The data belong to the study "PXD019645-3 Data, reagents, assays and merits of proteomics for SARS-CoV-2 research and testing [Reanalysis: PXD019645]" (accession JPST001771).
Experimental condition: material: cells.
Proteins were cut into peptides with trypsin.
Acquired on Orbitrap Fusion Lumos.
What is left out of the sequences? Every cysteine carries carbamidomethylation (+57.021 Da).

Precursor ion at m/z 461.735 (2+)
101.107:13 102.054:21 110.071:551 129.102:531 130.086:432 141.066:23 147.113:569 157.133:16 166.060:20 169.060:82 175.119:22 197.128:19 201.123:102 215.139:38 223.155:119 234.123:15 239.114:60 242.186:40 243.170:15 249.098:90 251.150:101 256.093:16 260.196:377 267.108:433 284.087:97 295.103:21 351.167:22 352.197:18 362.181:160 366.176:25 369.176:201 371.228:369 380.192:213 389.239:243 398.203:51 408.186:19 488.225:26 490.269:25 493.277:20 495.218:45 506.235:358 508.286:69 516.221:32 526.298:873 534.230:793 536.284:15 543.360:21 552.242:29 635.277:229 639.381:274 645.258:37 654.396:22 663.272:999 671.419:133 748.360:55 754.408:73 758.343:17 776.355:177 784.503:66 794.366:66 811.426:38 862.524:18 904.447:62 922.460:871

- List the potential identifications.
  {"(pyro)-QGDIHELK": 0.99}

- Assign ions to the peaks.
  [(663.272, "b_6"), (526.298, "y_4"), (922.460, "p"), (534.230, "b_5"), (147.113, "y_1"), (110.071, "imm H"), (129.102, "y_1-H2O"), (267.108, "HE internal"), (130.086, "y_1-NH3"), (260.196, "y_2"), (371.228, "y_3-H2O"), (506.235, "a_5"), (639.381, "y_5"), (389.239, "y_3"), (635.277, "a_6"), (380.192, "IHE internal"), (776.355, "b_7"), (362.181, "IHE-H2O internal"), (223.155, "IH-CO internal"), (251.150, "IH internal"), (284.087, "b_3"), (249.098, "HE-H2O internal"), (169.060, "b_2"), (754.408, "y_6"), (508.286, "y_4-H2O"), (239.114, "HE-CO internal"), (748.360, "a_7"), (495.218, "DIHE internal"), (242.186, "y_2-H2O"), (811.426, "y_7"), (645.258, "b_6-H2O"), (516.221, "b_5-H2O"), (366.176, "DIH internal"), (141.066, "a_2"), (102.054, "imm E"), (493.277, "IHEL internal"), (758.343, "b_7-H2O"), (256.093, "a_3"), (243.170, "y_2-NH3"), (101.107, "imm K")]

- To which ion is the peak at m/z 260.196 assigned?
  m/z 260.196 = y_2; the last 2 residues (LK), charge 1+.

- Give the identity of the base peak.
  The ion observed at m/z 663.272 is b_6. It represents the first 6 residues (QGDIHE), charge 1+.

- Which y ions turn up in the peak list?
  y1, y2, y3, y4, y5, y6 and y7.